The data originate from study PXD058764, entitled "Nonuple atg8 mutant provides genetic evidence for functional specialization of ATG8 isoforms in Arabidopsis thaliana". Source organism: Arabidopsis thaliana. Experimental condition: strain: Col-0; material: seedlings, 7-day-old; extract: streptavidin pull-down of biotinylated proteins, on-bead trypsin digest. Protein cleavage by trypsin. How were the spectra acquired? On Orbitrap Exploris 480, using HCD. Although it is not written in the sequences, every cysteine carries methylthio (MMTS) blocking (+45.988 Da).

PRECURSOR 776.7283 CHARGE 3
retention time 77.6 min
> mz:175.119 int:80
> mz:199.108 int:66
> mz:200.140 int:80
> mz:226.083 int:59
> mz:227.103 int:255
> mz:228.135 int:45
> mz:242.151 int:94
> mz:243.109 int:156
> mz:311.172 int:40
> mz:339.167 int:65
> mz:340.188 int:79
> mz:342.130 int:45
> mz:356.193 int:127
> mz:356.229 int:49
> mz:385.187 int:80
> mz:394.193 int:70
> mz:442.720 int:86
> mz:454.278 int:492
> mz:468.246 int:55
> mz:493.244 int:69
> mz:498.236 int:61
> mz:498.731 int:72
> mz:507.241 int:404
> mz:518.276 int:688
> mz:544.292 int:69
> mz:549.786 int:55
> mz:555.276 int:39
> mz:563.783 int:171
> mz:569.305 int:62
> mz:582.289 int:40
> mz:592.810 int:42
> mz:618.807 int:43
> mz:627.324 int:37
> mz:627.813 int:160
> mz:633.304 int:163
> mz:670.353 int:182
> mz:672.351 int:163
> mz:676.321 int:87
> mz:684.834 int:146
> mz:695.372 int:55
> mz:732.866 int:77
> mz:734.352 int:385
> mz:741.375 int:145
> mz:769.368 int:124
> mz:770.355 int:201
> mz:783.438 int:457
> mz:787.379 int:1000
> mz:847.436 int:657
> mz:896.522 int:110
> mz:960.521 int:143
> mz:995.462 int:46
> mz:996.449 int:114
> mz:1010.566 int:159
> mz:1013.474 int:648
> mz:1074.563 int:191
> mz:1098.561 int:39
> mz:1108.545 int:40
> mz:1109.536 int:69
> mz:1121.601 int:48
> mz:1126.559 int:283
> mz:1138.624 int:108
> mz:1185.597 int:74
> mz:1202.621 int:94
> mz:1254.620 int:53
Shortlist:
  QAK[+28.0313]GMQDPEIQNILTDPVM[+15.9949]R [fair, 70%]
Observed mass: 2327.163 Da
Peak identities: 175.119 is y1, 199.108 is internal PE-28, 200.140 is internal NI-28, 227.103 is internal PE, 228.135 is internal NI, 242.151 is internal IQ, 243.109 is internal QN, 340.188 is internal PEI, 342.130 is internal DPE, 356.193 is internal IQN, 356.229 is b3, 385.187 is b7-18^2+, 394.193 is b7^2+, 442.720 is b8^2+, 454.278 is y4-64, 468.246 is internal PEIQ, 498.236 is b9-18^2+, 498.731 is b9-17^2+, 507.241 is b9^2+, 518.276 is y4, 544.292 is b5, 563.783 is b10^2+, 569.305 is y5-64, 582.289 is internal PEIQN, 592.810 is y10-18^2+, 618.807 is b11-18^2+, 627.813 is b11^2+, 633.304 is y5, 670.353 is y6-64, 672.351 is b6, 676.321 is b12-17^2+, 684.834 is b12^2+, 695.372 is internal PEIQNI, 732.866 is b13-17^2+, 734.352 is y6, 741.375 is b13^2+, 769.368 is b7-18, 770.355 is b7-17, 783.438 is y7-64, 787.379 is b7, 847.436 is y7, 896.522 is y8-64, 960.521 is y8, 995.462 is b9-18, 996.449 is b9-17, 1010.566 is y9-64, 1013.474 is b9, 1074.563 is y9, 1098.561 is a10, 1108.545 is b10-18, 1109.536 is b10-17, 1126.559 is b10, 1138.624 is y10-64, 1185.597 is y10-17, 1202.621 is y10, 1254.620 is b11